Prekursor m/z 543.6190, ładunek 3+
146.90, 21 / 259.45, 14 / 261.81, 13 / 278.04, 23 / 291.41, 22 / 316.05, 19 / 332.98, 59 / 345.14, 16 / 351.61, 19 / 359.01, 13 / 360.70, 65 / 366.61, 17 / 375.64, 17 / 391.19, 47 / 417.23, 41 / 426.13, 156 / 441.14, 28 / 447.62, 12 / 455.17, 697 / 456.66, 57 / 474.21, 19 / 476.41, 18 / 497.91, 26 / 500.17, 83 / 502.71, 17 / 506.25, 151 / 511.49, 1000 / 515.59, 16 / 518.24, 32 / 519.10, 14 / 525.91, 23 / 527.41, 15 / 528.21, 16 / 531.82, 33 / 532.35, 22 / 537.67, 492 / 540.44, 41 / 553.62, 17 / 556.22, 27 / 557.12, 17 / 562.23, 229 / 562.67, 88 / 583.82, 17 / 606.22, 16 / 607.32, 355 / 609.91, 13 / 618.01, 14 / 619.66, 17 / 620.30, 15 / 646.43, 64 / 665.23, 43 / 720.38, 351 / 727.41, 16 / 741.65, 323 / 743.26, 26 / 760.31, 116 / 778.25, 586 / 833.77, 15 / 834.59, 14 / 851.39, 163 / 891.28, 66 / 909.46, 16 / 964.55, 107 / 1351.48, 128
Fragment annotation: y2 = 278.04, y3 = 391.19, y4 = 506.25, y5 = 607.32, y6 = 720.38, y6(2+) = 360.70, y7 = 851.39, y7(2+) = 426.13, y8 = 964.55, y9(2+) = 556.22, b5 = 518.24, b6 = 665.23, b6(2+) = 332.98, b7 = 778.25, b8(2+) = 455.17, b9(2+) = 511.49, b10(2+) = 562.23, b12 = 1351.48, b13(2+) = 741.65, y7-H2O(2+) = 417.23, b5-H2O = 500.17, b7-H2O = 760.31, parent-H2O(3+) = 537.67, b5 iso1 = 519.10
Possible peptides:
- GHHSVFLMLTDIMK - 99%
Error: +8.4 ppm
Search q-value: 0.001
Protein match: inorganic diphosphatase (ppaC, K0NEB5)
Residues: 244-257
Species: Desulfobacula toluolica
Residues whose order the peaks leave open: G1-V5

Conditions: This sample is of Desulfobacula toluolica Tol2 origin. Conditions of this sample: strain: Tol2; material: cells. The peptides come from proteins digested with trypsin. Source instrument: Bruker Daltonics amaZon series. Low-resolution MS/MS; allow 0.5 m/z on fragment masses.